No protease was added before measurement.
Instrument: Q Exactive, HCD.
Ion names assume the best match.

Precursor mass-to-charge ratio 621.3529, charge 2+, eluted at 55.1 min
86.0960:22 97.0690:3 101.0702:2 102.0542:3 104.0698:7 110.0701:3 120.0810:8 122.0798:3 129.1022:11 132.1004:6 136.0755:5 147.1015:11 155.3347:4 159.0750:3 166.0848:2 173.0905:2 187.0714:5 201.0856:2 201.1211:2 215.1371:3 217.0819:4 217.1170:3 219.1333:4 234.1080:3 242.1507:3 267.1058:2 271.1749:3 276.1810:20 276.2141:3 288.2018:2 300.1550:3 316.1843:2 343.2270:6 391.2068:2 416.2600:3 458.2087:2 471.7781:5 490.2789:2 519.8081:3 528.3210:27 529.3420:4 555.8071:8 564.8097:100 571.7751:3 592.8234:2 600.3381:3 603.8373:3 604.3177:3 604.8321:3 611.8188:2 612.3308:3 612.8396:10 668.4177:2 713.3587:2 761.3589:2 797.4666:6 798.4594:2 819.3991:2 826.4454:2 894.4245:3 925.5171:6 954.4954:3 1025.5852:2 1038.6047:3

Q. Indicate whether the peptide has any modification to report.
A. Modifications to report: none.

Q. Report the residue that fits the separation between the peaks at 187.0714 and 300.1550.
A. Delta = 113.0836; match: leucine or isoleucine (L/I) (residue mass 113.0841).

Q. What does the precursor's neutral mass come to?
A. 1240.691 Da, the result of (m/z minus 1.00728) times 2.

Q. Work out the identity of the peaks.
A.
immonium L/I 86.0960
immonium Q 101.0702
immonium E 102.0542
y1 132.1004
a2 159.0750
b2 187.0714
y2-17 271.1749
y2 288.2018
b3 300.1550
y5^2+ 343.2270
y3 416.2600
y7^2+ 471.7781
y8-17^2+ 519.8081
y8^2+ 528.3210
y4 529.3420
b9^2+ 555.8071
precursor-17^2+ 612.8396
y5-17 668.4177
b6 713.3587
y6-17 797.4666
b7 826.4454
y7-17 925.5171
b8 954.4954
y8-17 1038.6047

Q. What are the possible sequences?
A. GELQERIQRL, probability 0.99

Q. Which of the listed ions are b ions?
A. b2, b3, b6, b7, b8 and b9.

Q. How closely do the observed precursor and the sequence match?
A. m/z calculated: 621.3517. Resulting error: +2.0 ppm.